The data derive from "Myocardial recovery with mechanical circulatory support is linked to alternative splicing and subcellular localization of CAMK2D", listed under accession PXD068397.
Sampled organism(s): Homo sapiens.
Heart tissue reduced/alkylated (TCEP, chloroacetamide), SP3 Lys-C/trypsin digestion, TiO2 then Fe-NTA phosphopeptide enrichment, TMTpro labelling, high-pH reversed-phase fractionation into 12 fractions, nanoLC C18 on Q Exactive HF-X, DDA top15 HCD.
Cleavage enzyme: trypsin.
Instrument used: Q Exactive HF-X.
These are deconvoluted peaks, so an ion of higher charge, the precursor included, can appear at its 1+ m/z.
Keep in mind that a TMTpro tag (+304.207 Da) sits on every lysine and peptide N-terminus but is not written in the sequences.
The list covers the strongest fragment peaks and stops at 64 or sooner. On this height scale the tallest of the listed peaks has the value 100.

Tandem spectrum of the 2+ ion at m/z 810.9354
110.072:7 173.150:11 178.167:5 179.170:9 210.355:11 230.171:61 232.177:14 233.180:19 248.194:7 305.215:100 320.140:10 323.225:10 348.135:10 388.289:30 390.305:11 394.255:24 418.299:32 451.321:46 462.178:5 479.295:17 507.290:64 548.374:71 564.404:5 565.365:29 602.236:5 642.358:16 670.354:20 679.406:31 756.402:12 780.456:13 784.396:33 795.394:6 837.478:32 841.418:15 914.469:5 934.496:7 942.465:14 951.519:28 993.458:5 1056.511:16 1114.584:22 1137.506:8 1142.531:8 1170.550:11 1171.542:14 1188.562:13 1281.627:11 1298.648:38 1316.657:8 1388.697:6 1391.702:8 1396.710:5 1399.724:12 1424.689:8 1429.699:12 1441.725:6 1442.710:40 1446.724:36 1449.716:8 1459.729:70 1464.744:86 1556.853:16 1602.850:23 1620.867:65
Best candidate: W(+15.99)YNGTNNK - probable, 90%
Molecular formula: C60[13C]14H111N15[15N]4O21; Calculated mass: 1619.8553 Da; Share of listed intensity explained: 43%; Bond coverage: 7 of 7; Protein: Aspartate aminotransferase, cytoplasmic (GOT1, P17174); Residues the ladder does not order: none
Peak assignments: {"451.32": "y1", "565.37": "y2", "679.41": "y3", "780.46": "y4", "837.48": "y5", "951.52": "y6", "1114.58": "y7", "507.29": "b1", "670.35": "b2", "784.40": "b3", "841.42": "b4", "942.47": "b5", "1056.51": "b6", "1170.55": "b7", "934.50": "y6-NH3", "479.30": "a1", "642.36": "a2", "756.40": "a3", "914.47": "a5", "1620.87": "parent", "305.22": "intact tag"}